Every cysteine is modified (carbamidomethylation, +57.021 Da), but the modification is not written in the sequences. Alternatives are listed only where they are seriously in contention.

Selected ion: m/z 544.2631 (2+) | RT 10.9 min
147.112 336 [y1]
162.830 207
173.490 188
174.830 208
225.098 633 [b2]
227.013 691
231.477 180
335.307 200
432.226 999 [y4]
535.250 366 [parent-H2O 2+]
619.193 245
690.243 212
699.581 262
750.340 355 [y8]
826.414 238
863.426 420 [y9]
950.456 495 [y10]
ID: HSLSGSSPGMK [high]
Mods: none | Molecular formula: C44H74N14O16S | Share of listed intensity explained: 58% | Bond coverage: 5 of 10 | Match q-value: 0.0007 | Protein: Serine/arginine repetitive matrix protein 2 (SRRM2, Q9UQ35) | Stretches of unproven order: S4-S7, P8-M10

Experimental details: The origin of the sample is Homo sapiens. Sample conditions: treatment: bait: KAT6A-TIF2 fusion. The proteins were cleaved with trypsin. The mass spectrometer used was Orbitrap Exploris 480, with HCD as the fragmentation method.